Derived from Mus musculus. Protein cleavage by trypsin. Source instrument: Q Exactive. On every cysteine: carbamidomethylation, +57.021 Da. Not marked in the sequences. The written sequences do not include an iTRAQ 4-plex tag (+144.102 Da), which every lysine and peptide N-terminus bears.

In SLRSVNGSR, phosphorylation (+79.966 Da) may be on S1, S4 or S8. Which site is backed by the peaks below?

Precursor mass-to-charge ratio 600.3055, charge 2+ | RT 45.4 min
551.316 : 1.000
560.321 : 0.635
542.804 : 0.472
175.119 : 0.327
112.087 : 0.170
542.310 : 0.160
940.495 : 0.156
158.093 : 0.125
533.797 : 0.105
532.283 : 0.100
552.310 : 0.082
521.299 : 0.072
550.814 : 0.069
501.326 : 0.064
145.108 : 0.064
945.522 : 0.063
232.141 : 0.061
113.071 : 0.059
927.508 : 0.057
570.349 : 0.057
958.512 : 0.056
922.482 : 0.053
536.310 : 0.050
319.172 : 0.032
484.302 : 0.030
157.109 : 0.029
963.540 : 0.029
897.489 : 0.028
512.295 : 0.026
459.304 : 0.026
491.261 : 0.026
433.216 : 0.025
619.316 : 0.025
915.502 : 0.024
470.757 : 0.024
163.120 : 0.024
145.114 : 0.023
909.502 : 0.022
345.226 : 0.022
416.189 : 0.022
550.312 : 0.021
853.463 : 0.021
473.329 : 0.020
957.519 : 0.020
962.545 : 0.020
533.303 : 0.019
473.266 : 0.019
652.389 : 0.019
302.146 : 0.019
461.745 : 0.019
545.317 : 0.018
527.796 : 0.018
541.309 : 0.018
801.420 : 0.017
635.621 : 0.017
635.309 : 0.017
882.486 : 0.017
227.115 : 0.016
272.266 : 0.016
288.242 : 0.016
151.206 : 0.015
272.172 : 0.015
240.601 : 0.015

The location is S4: SLRS[+79.9663]VNGSR. The fragment evidence, b1 at 232.141, b2 at 345.226 and b3 at 501.326, agrees with S4 but not with S1. Agreement with y3 at 319.172, y4 at 433.216 and y5 at 532.283 is found for S4 but not for S8.

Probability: 0.99
Labelled peaks: prec-H3PO4^2 (551.32) | y1 (175.12) | imm R-NH3 (112.09) | y1-NH3 (158.09) | y5 (532.28) | b3 (501.33) | intact tag (145.11) | b1 (232.14) | b8-H3PO4 (927.51) | b4-H3PO4 (570.35) | y3 (319.17) | b3-NH3 (484.30) | y1-H2O (157.11) | y4 (433.22) | b2 (345.23) | y4-NH3 (416.19) | a3 (473.33) | y3-NH3 (302.15)